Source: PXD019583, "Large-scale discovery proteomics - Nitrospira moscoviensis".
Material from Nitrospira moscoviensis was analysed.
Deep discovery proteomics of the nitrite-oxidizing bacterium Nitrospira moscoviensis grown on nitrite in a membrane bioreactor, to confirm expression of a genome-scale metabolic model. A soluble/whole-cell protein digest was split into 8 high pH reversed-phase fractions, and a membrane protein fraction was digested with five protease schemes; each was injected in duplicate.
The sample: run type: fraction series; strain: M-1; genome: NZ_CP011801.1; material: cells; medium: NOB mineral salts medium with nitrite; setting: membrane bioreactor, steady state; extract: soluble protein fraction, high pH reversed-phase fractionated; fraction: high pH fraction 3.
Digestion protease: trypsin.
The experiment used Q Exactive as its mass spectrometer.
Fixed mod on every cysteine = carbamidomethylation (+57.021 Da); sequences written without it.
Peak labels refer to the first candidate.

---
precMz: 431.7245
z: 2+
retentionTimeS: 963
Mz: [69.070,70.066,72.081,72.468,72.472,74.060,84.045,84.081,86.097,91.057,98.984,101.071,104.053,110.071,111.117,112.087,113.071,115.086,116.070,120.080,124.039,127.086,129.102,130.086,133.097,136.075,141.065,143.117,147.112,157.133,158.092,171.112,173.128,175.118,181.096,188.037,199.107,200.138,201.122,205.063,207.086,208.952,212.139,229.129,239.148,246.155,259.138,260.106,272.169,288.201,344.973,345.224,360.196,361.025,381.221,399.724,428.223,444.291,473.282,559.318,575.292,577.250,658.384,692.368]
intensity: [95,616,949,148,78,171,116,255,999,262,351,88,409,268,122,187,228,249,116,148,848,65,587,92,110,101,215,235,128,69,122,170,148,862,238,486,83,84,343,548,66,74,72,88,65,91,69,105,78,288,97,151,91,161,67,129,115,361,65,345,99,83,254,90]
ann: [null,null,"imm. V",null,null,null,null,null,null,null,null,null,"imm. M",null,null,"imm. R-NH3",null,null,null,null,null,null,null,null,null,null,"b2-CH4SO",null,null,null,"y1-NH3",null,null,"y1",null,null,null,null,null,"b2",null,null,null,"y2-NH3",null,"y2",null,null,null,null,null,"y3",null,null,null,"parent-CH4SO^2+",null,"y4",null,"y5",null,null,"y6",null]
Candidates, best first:
#1 GM(ox)VDVVAR, firm, 99%
PTMs: oxidation on M2
Calculated mass: 861.4378 Da
Mass error: -3.9 ppm
Explained intensity: 33%
Bonds covered: 6 of 7
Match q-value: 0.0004
Measured neutral mass: 861.434 Da